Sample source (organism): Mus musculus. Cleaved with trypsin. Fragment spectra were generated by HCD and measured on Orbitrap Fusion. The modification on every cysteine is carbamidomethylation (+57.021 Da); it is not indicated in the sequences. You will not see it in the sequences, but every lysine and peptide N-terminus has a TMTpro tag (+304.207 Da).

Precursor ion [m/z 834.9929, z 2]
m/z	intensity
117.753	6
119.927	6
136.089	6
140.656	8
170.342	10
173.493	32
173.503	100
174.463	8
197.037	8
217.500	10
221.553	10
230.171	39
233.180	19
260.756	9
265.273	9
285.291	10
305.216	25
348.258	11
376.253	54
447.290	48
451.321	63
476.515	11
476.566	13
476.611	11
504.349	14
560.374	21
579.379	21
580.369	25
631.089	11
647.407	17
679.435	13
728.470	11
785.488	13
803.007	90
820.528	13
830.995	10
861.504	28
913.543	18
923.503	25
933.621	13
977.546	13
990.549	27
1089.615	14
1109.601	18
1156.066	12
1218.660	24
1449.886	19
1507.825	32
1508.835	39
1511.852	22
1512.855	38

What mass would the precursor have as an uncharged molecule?
From (m/z − 1.00728) × 2 we get 1667.971 Da.

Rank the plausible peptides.
1. AALSVDEVEK (90%)

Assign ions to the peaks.
- tag ion, 305.216
- a1, 348.258
- b1, 376.253
- b2, 447.290
- y1, 451.321
- b3, 560.374
- y2, 580.369
- b4, 647.407
- y3, 679.435
- b5-H2O, 728.470
- b6, 861.504
- y5, 923.503
- b7, 990.549
- b8, 1089.615
- y7, 1109.601
- b9, 1218.660

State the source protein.
Eukaryotic translation initiation factor 4 gamma 1 (Eif4g1, Q6NZJ6), residues 1235 to 1244.

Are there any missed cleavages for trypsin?
No site was missed.

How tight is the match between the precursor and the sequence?
By calculation the m/z is 834.9868, which means an error of +7.3 ppm.